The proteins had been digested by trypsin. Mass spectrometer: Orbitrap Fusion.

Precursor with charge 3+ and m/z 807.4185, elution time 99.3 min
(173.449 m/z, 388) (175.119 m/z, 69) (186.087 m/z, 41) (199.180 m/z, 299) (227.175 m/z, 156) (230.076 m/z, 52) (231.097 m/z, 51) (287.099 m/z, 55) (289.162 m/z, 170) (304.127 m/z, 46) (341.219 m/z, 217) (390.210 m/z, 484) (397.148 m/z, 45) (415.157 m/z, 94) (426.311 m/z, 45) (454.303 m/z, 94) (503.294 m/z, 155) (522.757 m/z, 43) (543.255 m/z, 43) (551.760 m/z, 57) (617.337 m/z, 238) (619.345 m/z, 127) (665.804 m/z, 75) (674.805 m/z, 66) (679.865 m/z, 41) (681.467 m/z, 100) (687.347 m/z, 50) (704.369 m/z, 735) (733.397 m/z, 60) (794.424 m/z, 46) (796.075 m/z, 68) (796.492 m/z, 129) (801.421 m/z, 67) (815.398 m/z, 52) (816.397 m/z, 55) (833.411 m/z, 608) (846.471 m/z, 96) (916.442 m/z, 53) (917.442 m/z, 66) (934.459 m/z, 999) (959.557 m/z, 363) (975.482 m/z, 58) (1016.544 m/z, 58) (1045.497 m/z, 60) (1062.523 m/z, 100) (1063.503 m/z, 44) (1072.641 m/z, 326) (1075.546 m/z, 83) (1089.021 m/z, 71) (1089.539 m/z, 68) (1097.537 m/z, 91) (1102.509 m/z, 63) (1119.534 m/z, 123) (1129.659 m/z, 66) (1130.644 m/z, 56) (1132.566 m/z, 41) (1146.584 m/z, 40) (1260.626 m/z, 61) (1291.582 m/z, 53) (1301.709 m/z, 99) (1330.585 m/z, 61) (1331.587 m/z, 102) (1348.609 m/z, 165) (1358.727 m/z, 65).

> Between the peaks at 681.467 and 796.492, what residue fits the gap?
Peak-to-peak difference 115.025; matches aspartate (D), residue mass 115.027.

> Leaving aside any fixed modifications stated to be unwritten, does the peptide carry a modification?
Modifications to report: none.

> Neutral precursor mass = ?
A neutral mass of 2419.234 Da follows from (m/z − 1.00728) × 3.

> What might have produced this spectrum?
LLNLKVDYIGGDGQTESNITNR
Reliability: 0.99

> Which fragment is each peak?
y1 = 175.12, internal GQ = 186.09, a2 = 199.18, b2 = 227.18, internal GGD = 230.08, internal TE = 231.10, internal GGDG = 287.10, y2 = 289.16, b3 = 341.22, y3 = 390.21, a4 = 426.31, b4 = 454.30, y4 = 503.29, y9-H2O²⁺ = 522.76, y10-NH3²⁺ = 551.76, y5 = 617.34, y13-H2O²⁺ = 665.80, y13²⁺ = 674.81, b13²⁺ = 679.87, b6 = 681.47, y6-NH3 = 687.35, y6 = 704.37, b15²⁺ = 794.42, b7 = 796.49, precursor-H2O³⁺ = 801.42, y7-H2O = 815.40, y7-H2O 13C = 816.40, y7 = 833.41, y8-H2O = 916.44, y8 = 934.46, b8 = 959.56, y9-NH3 = 1045.50, y9 = 1062.52, b9 = 1072.64, y20-NH3²⁺ = 1089.02, y20²⁺ = 1097.54, y10-NH3 = 1102.51, y10 = 1119.53, b10 = 1129.66, y12 = 1291.58, b12 = 1301.71, y13-H2O = 1330.59, y13-NH3 = 1331.59, y13 = 1348.61, b13 = 1358.73

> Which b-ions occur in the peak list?
b2, b3, b4, b6, b7, b8, b9, b10, b12, b13 and b15.

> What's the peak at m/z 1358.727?
m/z 1358.727: b13, the first 13 residues (LLNLKVDYIGGDG), charge 1+.